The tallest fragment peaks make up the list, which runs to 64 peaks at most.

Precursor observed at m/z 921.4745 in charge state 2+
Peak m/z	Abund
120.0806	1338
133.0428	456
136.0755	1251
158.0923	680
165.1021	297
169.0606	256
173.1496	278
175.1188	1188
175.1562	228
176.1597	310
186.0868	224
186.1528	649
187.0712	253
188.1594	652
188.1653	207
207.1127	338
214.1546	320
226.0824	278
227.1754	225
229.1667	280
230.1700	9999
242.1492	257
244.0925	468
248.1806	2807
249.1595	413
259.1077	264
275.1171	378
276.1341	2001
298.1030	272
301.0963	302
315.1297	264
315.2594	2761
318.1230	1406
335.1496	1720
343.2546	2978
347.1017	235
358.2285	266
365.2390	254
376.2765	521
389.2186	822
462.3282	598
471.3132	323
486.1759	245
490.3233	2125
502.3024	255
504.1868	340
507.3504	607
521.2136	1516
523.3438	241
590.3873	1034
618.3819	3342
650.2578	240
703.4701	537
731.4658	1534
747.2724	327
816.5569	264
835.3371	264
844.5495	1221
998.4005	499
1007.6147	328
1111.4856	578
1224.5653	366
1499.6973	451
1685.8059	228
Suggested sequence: [TMT6plex]-IFQILYANEGEC[Carbamidomethyl]R, probability 0.99
Formula: C79[13C]4H129N20[15N]O24S
Calculated monoisotopic mass: 1840.9345 Da
Precursor mass error: -0.0 ppm
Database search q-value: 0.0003
Protein match: Rho-associated protein kinase 1 (Rock1, Q63644)
Peak assignments: 175.1188 = y1; 335.1496 = y2; 521.2136 = y4; 650.2578 = y5; 835.3371 = y7; 998.4005 = y8; 1111.4856 = y9; 1224.5653 = y10; 1499.6973 = y12; 343.2546 = b1; 490.3233 = b2; 618.3819 = b3; 731.4658 = b4; 844.5495 = b5; 1007.6147 = b6; 158.0923 = y1-NH3; 318.1230 = y2-NH3; 504.1868 = y4-NH3; 747.2724 = y6-NH3; 315.2594 = a1; 462.3282 = a2; 590.3873 = a3; 703.4701 = a4; 816.5569 = a5; 169.0606 = int. EG-H2O; 186.0868 = int. AN; 187.0712 = int. EG; 214.1546 = int. QI-CO; 226.0824 = int. NE-H2O; 227.1754 = int. IL; 242.1492 = int. QI; 244.0925 = int. NE; 276.1341 = int. FQ; 315.1297 = int. ANE; 347.1017 = int. GEC[Carbamidomethyl]; 389.2186 = int. FQI; 502.3024 = int. FQIL; 120.0806 = imm. F; 133.0428 = imm. C(cam); 136.0755 = imm. Y; 230.1700 = tag ion

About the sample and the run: The sample originates from Rattus norvegicus. The digestion used trypsin. The spectra come from Orbitrap Fusion, and fragmentation was by HCD.